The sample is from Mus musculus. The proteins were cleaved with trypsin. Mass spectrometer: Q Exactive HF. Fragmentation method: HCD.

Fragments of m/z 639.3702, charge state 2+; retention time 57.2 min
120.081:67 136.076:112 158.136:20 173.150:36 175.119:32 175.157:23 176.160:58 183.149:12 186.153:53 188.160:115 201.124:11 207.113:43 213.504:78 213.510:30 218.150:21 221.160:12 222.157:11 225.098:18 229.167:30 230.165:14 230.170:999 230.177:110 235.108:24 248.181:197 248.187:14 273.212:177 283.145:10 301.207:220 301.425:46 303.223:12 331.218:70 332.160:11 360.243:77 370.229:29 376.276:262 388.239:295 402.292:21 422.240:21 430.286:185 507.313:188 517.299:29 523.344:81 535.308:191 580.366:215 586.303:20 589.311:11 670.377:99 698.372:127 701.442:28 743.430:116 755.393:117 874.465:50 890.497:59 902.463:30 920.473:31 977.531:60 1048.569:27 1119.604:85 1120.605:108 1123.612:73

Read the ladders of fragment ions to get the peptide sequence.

Taking the precursor at m/z 639.3702 with its charge of 2+, we get a neutral mass of 1276.726 Da.

Here is the y series, read from the C-terminus and starting from water plus a proton (19.018):
y1 376.276: +357.258 = K(+229.16)
y2 523.344: +147.068 = F
y3 580.366: +57.022 = G
y4 743.430: +163.064 = Y
y5 890.497: +147.067 = F
y6 977.531: +87.034 = S
Last y ion to whole peptide (MH+): 300.20 = A with the terminal +229.16

b ions read from the N-terminal end; the starting point is a proton (1.007):
b1 301.207: +300.200 = A with the terminal +229.16
b2 388.239: +87.032 = S
b3 535.308: +147.069 = F
b4 698.372: +163.064 = Y
b5 755.393: +57.021 = G
b6 902.463: +147.070 = F
Gap between the last b ion and the whole peptide (MH+, less water): 357.26 = K(+229.16)

[TMT6plex]-ASFYGFK[TMT6plex], calculated mass 1276.722 Da, is the peptide that was matched.

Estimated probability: 0.99
Peak labels:
mz,ion
230.17,whole tag
388.24,b2
376.28,y1
301.21,b1
580.37,y3
535.31,b3
507.31,a3
273.21,a1
698.37,b4
755.39,b5
743.43,y4
136.08,Y immonium
670.38,a4
523.34,y2
360.24,a2
120.08,F immonium
977.53,y6
890.50,y5
874.47,a6
207.11,internal SF-CO
902.46,b6
370.23,b2-H2O
517.30,b3-H2O
235.11,internal SF